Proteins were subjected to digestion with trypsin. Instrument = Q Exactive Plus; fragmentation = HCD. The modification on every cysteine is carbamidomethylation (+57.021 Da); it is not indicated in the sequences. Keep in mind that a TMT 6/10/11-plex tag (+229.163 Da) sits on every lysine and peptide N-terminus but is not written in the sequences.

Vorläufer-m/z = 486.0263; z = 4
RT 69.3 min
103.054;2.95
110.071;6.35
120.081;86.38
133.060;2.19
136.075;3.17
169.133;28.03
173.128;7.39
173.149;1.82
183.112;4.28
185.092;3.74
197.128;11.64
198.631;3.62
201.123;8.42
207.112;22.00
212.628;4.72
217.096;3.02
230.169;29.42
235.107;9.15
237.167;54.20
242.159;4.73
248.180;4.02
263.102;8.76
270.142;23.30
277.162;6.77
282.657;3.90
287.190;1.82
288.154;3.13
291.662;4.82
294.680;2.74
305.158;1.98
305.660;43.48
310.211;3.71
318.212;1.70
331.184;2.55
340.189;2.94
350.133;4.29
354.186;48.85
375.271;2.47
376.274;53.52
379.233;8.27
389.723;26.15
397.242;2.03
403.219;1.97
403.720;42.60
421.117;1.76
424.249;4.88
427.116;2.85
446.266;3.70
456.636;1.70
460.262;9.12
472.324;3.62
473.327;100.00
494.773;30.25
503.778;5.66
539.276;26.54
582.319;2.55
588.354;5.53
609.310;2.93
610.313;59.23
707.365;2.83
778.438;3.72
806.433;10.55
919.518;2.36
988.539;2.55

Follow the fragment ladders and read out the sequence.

For precursor m/z 486.0263 and charge 4+: neutral mass 1940.076 Da.

Here is the y series, read from the C-terminus and starting from water plus a proton (19.018):
y1 376.274: +357.256 = K(+229.16)
y2 473.327: +97.053 = P
y3 588.354: +115.027 = D
Mass difference, last y ion to MH+: 1352.73 = an unresolved gap

b ions read from the N-terminal end; the starting point is a proton (1.007):
b1 287.190: +286.183 = G with the terminal +229.16
b2 424.249: +137.059 = H
b3 539.276: +115.027 = D
b4 610.313: +71.037 = A
b5 707.365: +97.052 = P
b6 806.433: +99.068 = V
b7 919.518: +113.085 = L/I

Given the precursor mass, the b ion at 919.518 and the y ion at 588.354 break bonds that are 434.22 apart: an unresolved gap

These singly charged ions give only part of the sequence: GHDAPVL[434.22 Da]DPK. L stands for leucine or isoleucine, which have the same mass.

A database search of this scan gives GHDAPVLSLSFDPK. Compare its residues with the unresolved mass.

SLSF weighs 434.217, for the gap of 434.22.
Total: 1940.077 Da calculated, 1940.076 Da from the precursor.

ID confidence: 99%
Annotated peaks: 110.071 = immonium H; 120.081 = immonium F; 169.133 = int PV-CO; 173.128 = int LS-CO; 183.112 = int LS-H2O; 197.128 = int PV; 201.123 = int LS; 207.112 = int SF-CO; 212.628 = b2++; 217.096 = int SF-H2O; 230.169 = cleaved tag; 235.107 = int SF; 237.167 = y2++; 263.102 = int FD; 270.142 = b3++; 287.190 = b1+; 288.154 = int SLS; 294.680 = y3++; 305.660 = b4++; 310.211 = int PVL; 350.133 = int SFD; 354.186 = b5++; 376.274 = y1+; 397.242 = int PVLS; 403.219 = y5-NH3++; 403.720 = b6++; 424.249 = b2+; 460.262 = b7++; 473.327 = y2+; 494.773 = b8-H2O++; 503.778 = b8++; 539.276 = b3+; 582.319 = a4+; 588.354 = y3+; 610.313 = b4+; 707.365 = b5+; 778.438 = a6+; 806.433 = b6+; 919.518 = b7+; 988.539 = b8-H2O+